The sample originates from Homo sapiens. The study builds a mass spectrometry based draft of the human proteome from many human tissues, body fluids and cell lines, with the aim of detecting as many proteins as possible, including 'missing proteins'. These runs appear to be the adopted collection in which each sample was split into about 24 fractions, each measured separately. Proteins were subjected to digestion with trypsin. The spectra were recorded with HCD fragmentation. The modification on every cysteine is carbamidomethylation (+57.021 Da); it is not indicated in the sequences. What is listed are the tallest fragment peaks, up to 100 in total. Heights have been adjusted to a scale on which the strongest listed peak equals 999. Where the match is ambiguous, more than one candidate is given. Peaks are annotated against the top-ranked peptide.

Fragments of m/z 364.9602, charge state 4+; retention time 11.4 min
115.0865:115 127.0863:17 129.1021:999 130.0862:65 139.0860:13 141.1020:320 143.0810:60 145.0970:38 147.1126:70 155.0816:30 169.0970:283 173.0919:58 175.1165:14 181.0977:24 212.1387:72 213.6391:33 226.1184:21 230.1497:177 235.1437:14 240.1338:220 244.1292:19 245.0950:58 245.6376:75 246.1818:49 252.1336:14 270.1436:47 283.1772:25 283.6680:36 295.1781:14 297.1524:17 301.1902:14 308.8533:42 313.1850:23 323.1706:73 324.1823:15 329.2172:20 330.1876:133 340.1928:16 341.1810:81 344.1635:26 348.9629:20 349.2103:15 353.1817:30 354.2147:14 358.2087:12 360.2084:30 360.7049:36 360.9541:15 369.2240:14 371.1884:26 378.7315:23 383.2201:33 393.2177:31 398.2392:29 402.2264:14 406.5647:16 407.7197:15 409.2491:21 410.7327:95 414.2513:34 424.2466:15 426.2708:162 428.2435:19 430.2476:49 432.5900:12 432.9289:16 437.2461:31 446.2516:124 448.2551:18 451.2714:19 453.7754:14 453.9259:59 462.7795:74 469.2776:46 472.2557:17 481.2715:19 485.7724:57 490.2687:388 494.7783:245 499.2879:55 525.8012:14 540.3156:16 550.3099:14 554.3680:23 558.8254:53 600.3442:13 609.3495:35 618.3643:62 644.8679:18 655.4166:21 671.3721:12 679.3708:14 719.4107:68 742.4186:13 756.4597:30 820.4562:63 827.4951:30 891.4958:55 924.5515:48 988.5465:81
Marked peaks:
y1 +K	147.1126
y2 +V	246.1818
y3 +M(ox)	393.2177
y4 +P	490.2687
y4(2+)	245.6376
y5 +K	618.3643
y6 +T	719.4107
y6(2+)	360.2084
y7 +T	820.4562
y7(2+)	410.7327
y8 +A	891.4958
y8(2+)	446.2516
y9 +P	988.5465
y9(2+)	494.7783
y9(3+)	330.1876
y10(2+) +K	558.8254
y11(2+) +T	609.3495
y11(3+)	406.5647
y12(2+) +A	644.8679
y12(3+)	430.2476
y13(3+) +A	453.9259
b2 +PA	169.0970
b3 +A	240.1338
b4 +T	341.1810
b5 +K	469.2776
b5(2+)	235.1437
b6(2+) +P	283.6680
y1-18	129.1021
y1-17	130.0862
y3-64	329.2172
y4-64	426.2708
y4-18	472.2557
y4-64(2+)	213.6391
y5-64	554.3680
y6-64	655.4166
y7-64	756.4597
y7-64(2+)	378.7315
y8-64	827.4951
y8-64(2+)	414.2513
y8-18(2+)	437.2461
y9-64	924.5515
y9-64(2+)	462.7795
y9-18(2+)	485.7724
y10-17(2+)	550.3099
y11-18(2+)	600.3442
b4-18	323.1706
a2	141.1020
a3	212.1387
a4	313.1850
precursor-64(4+)	348.9629
precursor-17(4+)	360.7049
int(AA-28)	115.0865
int(AA)	143.0810
int(AT-28)	145.0970
int(AT-18)	155.0816
int(AT)	173.0919
int(AAT-18)	226.1184
int(TK)	230.1497
int(AAT)	244.1292
int(PM(ox))	245.0950
int(PAT-18)	252.1336
int(PAT)	270.1436
int(PM(ox)V)	344.1635
int(ATKP)	398.2392
int(PATTK)	499.2879
precursor-64(4+) 13C	349.2103
precursor-17(4+) 13C	360.9541
Interpretation: PAATKPATTKPM(ox)VK
Reliability: confident
PTMs: oxidation on M12
Calculated mass: 1455.8119 Da
Mass error: -0.2 ppm
Share of listed intensity explained: 90%
Protein match: Collagen alpha-3(VI) chain (COL6A3, P12111)
Location: 2977-2990
Precursor neutral mass: 1455.812 Da
Order not fixed by the main ion series: none